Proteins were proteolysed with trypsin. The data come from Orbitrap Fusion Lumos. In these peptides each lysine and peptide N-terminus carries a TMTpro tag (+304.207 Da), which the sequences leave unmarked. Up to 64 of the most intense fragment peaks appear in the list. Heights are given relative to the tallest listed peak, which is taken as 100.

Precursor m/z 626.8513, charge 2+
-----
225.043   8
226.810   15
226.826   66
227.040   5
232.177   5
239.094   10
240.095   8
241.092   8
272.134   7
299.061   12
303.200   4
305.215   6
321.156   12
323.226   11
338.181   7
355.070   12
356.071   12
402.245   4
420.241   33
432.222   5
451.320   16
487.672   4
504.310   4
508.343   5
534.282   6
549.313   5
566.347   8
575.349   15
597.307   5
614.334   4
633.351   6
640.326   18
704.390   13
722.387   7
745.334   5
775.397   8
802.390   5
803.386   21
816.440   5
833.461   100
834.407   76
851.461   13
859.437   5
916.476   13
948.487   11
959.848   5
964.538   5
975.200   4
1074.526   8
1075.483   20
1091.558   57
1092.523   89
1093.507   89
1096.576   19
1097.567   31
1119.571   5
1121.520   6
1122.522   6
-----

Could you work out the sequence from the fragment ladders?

At charge 2+, a precursor m/z of 626.8513 gives a neutral mass of 1251.688 Da.

y ions read from the C-terminal end; the starting point is water plus a proton (19.018):
y ion 402.245: +383.227 = a gap of unknown composition
y ion 549.313: +147.068 = F
y ion 833.461: +284.148 = tentatively Q + R, order unknown
Gap between the last y ion and the whole peptide (MH+): 419.23 = a gap consistent with D, after taking off the terminal +304.21

b ions: N-terminus first, starting mass one proton (1.007):
b1 420.241: +419.234 = a gap consistent with D, after taking off the terminal +304.21
b2 534.282: +114.041 = N
b3 633.351: +99.069 = V
b4 704.390: +71.039 = A
b5 851.461: +147.071 = F
b6 964.538: +113.077 = L/I
Last b ion to MH+ minus water: 270.15 = tentatively N + R, order unknown

From these steps alone: <gap 419.234>NVAFL<gap 270.15>. Read L as L or I.

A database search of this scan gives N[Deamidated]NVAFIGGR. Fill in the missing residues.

Gap 419.234 -> [TMTpro]-N[Deamidated] (419.234)
Gap 270.15 -> GGR (270.144)
Calculated mass 1251.690 Da; observed 1251.688 Da.

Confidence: 0.99
Explained peaks: y(3)-NH3 272.134; tag ion 305.215; y(4) 402.245; b(1) 420.241; internal NVAF 432.222; b(2) 534.282; y(5) 549.313; b(3) 633.351; b(4) 704.390; y(8)-NH3 816.440; y(8) 833.461; b(5) 851.461; b(6) 964.538